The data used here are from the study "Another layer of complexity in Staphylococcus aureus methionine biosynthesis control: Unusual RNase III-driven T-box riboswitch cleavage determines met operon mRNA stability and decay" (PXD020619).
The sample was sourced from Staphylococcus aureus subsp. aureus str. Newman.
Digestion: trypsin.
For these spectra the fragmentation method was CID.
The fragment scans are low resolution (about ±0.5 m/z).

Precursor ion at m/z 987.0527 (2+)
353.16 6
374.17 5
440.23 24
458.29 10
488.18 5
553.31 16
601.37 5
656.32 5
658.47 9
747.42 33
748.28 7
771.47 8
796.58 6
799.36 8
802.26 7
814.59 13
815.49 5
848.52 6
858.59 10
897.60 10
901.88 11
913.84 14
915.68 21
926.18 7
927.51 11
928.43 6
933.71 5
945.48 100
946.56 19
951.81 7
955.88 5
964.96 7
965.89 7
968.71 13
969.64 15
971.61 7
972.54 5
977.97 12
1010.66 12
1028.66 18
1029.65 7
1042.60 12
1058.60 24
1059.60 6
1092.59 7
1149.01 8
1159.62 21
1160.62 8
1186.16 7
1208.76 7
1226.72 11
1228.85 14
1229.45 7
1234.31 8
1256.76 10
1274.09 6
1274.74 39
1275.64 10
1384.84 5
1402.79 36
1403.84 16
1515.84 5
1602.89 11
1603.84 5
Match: [+57.0215]-ISLSIKDTLPTPFENIK
Reliability: 80%
Peak identities: 353.16 is b3-H2O, 374.17 is y3, 440.23 is b4-H2O, 458.29 is b4, 553.31 is b5-H2O, 747.42 is y6, 748.28 is y6 iso1, 796.58 is b7-H2O, 814.59 is b7, 815.49 is b7 iso1, 848.52 is y7, 858.59 is y15++, 897.60 is b8-H2O, 901.88 is y16++, 915.68 is b8, 927.51 is y8-H2O, 945.48 is y8, 946.56 is y8 iso1, 977.97 is precursor-H2O++, 1010.66 is b9-H2O, 1028.66 is b9, 1029.65 is b9 iso1, 1058.60 is y9, 1059.60 is y9 iso1, 1159.62 is y10, 1160.62 is y10 iso1, 1208.76 is b11-H2O, 1226.72 is b11, 1256.76 is y11-H2O, 1274.74 is y11, 1275.64 is y11 iso1, 1384.84 is y12-H2O, 1402.79 is y12, 1403.84 is y12 iso1, 1515.84 is y13, 1602.89 is y14, 1603.84 is y14 iso1